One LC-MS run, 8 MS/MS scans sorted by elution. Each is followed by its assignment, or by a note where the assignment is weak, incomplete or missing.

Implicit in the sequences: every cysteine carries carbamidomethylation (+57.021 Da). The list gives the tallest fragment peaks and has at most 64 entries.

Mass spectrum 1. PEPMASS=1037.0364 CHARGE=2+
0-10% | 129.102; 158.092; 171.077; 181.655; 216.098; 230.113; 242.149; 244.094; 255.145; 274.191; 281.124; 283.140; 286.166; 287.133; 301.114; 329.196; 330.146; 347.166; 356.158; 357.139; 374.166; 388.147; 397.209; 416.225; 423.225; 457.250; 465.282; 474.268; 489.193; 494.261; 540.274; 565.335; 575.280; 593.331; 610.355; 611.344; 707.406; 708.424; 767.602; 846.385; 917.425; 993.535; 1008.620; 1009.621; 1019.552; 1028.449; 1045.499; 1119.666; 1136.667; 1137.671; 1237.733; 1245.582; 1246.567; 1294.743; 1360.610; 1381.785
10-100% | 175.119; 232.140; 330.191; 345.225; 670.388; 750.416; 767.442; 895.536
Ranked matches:
1. TSQGDTTSGTQLKPPVEAVR at M+1 0.99
Interpreted peaks: y(1) 175.12 | y(2) 274.19 | y(3) 345.23 | y(4) 474.27 | y(6) 670.39 | y(7) 767.44 | y(8) 895.54 | y(9) 1008.62 | y(10) 1136.67 | y(11) 1237.73 | y(12) 1294.74 | y(13) 1381.79 | b(4) 374.17 | b(5) 489.19 | y(1)-NH3 158.09 | y(7)-NH3 750.42 | y(10)-NH3 1119.67 | y(11)-H2O(2+) 610.36 | b(2)-H2O 171.08 | b(4)-H2O 356.16 | b(4)-NH3 357.14 | internal SQ 216.10 | internal TQ 230.11 | internal QL 242.15 | internal GTQ 287.13 | internal QGD 301.11 | internal SQGD 388.15 | internal PVEA 397.21 | internal PPVE 423.23 | internal PPVEA 494.26 | internal PPVEAV 593.33 | y(9)+i 1009.62 | y(10)+i 1137.67

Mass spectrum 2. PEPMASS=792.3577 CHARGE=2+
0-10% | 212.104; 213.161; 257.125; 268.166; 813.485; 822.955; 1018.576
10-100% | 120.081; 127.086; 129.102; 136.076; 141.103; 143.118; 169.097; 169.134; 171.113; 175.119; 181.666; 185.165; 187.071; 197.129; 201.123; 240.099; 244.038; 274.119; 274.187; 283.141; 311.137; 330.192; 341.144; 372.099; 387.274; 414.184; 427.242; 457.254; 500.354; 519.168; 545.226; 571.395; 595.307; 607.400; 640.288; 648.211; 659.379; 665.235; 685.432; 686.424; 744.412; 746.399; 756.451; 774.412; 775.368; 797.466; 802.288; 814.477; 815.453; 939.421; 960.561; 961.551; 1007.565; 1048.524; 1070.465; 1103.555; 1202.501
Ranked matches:
1. VPANMMPAMFTCGR at M+1 0.65
Interpreted peaks: y(1) 175.12 | y(5) 640.29 | y(8) 939.42 | y(9) 1070.47 | b(2) 197.13 | b(3) 268.17 | a(2) 169.13 | internal PAN 283.14 | internal PANM 414.18 | imm(F) 120.08

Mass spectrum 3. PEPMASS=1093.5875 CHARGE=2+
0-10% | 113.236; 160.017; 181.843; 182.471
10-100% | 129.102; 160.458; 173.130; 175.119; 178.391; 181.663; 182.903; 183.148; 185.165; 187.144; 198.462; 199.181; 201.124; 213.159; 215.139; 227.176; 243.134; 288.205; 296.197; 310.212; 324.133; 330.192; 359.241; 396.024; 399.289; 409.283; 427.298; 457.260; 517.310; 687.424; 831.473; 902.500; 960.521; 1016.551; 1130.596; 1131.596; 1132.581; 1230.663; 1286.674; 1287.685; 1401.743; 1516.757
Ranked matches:
1. LLVTLEDNGVNGGAGSAVSAALR at M+2 0.60
2. LLVTLEDNGVN[Deamidated]GGAGSAVSAALR at M+1 0.25
3. LLVTLEDN[Deamidated]GVNGGAGSAVSAALR at M+1 0.15
Interpreted peaks for the leading candidate: y(1) 175.12 | y(2) 288.21 | y(3) 359.24 | y(5) 517.31 | y(7) 687.42 | y(9) 831.47 | y(10) 902.50 | y(12) 1016.55 | y(13) 1130.60 | y(15) 1286.67 | b(2) 227.18 | b(4) 427.30 | b(4)-H2O 409.28 | a(2) 199.18 | internal VT-CO 173.13 | internal LV-CO 185.17 | internal TL-CO 187.14 | internal VT 201.12 | internal LV 213.16 | internal TL 215.14 | internal LE 243.13 | y(13)+i 1131.60 | y(15)+i 1287.69

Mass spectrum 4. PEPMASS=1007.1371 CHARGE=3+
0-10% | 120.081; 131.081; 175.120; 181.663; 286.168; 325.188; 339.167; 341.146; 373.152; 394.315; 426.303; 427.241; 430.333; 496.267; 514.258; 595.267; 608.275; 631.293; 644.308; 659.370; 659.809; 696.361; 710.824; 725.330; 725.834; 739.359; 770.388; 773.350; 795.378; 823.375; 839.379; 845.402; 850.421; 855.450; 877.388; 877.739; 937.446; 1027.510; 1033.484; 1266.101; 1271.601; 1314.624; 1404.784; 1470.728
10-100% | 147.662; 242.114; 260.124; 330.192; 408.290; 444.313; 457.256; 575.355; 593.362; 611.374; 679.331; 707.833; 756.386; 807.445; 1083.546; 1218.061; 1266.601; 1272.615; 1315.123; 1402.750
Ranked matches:
1. SATMPPPGGASPASAHMGAAGMPMVPPGAMGAR at M+1 0.90
Interpreted peaks: y(1) 175.12 | y(8) 756.39 | y(9) 855.45 | y(11) 1083.55 | y(13) 1271.60 | y(16) 1470.73 | y(28)(2+) 1266.10 | y(29)(2+) 1314.62 | b(3) 260.12 | b(8) 739.36 | b(3)-H2O 242.11 | b(4)-H2O 373.15 | b(12)-H2O 1033.48 | a(2) 131.08 | internal PASAHM 595.27 | y(28)(2+)+i 1266.60 | y(13)+i 1272.62 | y(29)(2+)+i 1315.12

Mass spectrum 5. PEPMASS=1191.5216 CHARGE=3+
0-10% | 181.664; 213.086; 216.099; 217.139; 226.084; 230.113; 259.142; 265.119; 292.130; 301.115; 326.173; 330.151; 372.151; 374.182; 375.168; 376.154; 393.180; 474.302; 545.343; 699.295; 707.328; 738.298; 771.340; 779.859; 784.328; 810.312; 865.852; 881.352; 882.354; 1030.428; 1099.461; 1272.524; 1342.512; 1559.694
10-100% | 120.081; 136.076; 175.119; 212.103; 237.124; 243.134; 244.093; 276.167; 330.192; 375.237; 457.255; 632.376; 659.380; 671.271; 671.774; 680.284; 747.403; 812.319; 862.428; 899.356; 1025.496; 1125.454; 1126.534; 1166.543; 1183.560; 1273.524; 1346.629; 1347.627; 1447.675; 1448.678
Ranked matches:
1. NEGADSTHSPEFSMLETYQTYGTYDDSAVVTR at M+1 0.98
Interpreted peaks: y(1) 175.12 | y(2) 276.17 | y(3) 375.24 | y(4) 474.30 | y(5) 545.34 | y(6) 632.38 | y(7) 747.40 | y(8) 862.43 | y(9) 1025.50 | y(10) 1126.53 | y(11) 1183.56 | y(12) 1346.63 | y(13) 1447.68 | b(2) 244.09 | b(3) 301.12 | b(4) 372.15 | b(8) 812.32 | b(9) 899.36 | b(11) 1125.45 | b(12) 1272.52 | b(13)(2+) 680.28 | y(2)-NH3 259.14 | y(11)-NH3 1166.54 | y(14)-NH3(2+) 779.86 | b(2)-H2O 226.08 | b(9)-H2O 881.35 | b(13)-NH3 1342.51 | b(13)-H2O(2+) 671.27 | b(13)-NH3(2+) 671.77 | a(2) 216.10 | a(8) 784.33 | internal QT-H2O 212.10 | internal QT 230.11 | internal TY-CO 237.12 | internal LE 243.13 | internal TY 265.12 | internal YQ 292.13 | internal TYQ-H2O 375.17 | internal TYQ 393.18 | imm(F) 120.08 | imm(Y) 136.08 | b(9)-H2O+i 882.35 | b(12)+i 1273.52 | y(12)+i 1347.63 | y(13)+i 1448.68

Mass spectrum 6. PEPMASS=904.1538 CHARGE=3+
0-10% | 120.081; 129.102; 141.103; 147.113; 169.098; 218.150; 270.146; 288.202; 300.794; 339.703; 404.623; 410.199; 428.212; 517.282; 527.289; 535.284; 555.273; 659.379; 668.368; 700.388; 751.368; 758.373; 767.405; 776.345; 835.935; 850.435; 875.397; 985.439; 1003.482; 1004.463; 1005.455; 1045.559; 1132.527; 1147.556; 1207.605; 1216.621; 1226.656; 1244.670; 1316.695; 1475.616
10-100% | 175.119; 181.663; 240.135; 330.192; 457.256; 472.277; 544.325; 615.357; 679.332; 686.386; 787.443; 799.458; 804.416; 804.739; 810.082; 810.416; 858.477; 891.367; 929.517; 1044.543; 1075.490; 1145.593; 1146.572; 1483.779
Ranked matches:
1. LSSLAIDVPASATPAAVTDAATAAGQALR at M+1 0.99
Interpreted peaks: y(1) 175.12 | y(2) 288.20 | y(5) 544.33 | y(6) 615.36 | y(7) 686.39 | y(8) 787.44 | y(9) 858.48 | y(10) 929.52 | y(11) 1044.54 | y(12) 1145.59 | y(13) 1244.67 | y(16) 1483.78 | b(5) 472.28 | b(7) 700.39 | b(8) 799.46 | b(13) 1226.66 | y(5)-NH3 527.29 | b(3)-H2O 270.15 | internal PAA 240.14 | internal PASAT 428.21 | internal PAAVTD 555.27

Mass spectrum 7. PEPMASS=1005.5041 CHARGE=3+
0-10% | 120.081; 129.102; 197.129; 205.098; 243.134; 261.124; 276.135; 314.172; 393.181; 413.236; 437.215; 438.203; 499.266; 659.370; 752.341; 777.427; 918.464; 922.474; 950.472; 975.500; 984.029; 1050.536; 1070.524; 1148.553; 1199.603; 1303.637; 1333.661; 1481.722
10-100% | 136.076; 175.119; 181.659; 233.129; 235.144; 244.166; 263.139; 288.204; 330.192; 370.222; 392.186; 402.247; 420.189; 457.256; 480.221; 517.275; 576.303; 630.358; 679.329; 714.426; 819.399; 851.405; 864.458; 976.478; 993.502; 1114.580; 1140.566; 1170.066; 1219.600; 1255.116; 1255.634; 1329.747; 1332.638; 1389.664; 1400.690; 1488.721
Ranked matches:
1. YVELAVAQAESGAHVVGPSGMMDGQVAAIR at M+1 0.90
Interpreted peaks: y(1) 175.12 | y(2) 288.20 | y(7) 714.43 | y(11) 1148.55 | y(13) 1332.64 | y(14) 1389.66 | y(15) 1488.72 | y(22)(2+) 1070.52 | y(24)(2+) 1170.07 | y(25)(2+) 1219.60 | y(26)(2+) 1255.12 | b(2) 263.14 | b(3) 392.19 | b(5) 576.30 | a(2) 235.14 | internal ELA 314.17 | internal VELA 413.24 | imm(Y) 136.08

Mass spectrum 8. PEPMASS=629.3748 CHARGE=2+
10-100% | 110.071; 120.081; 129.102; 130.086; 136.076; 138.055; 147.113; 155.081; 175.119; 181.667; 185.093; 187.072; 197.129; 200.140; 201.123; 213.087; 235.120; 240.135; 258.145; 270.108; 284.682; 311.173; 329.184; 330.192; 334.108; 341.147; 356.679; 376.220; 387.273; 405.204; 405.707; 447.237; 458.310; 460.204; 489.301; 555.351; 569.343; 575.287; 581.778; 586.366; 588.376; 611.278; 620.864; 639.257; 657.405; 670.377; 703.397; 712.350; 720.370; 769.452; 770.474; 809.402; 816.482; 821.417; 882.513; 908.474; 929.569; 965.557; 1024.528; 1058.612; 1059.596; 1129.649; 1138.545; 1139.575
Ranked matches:
1. KAELIDVLTQK 0.99
Interpreted peaks: y(1) 147.11 | y(3) 376.22 | y(4) 489.30 | y(5) 588.38 | y(6) 703.40 | y(7) 816.48 | y(8) 929.57 | y(9) 1058.61 | y(10) 1129.65 | b(2) 200.14 | b(3) 329.18 | b(5) 555.35 | b(6) 670.38 | b(7) 769.45 | y(1)-H2O 129.10 | y(1)-NH3 130.09 | y(2)-NH3 258.15 | b(3)-H2O 311.17 | b(9)-H2O 965.56 | prec-NH3(2+) 620.86

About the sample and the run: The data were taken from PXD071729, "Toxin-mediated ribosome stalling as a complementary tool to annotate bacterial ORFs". The biological material was derived from Mycobacterium tuberculosis H37Rv. The protein sample was treated with trypsin for digestion. Acquisition was done on Orbitrap Eclipse.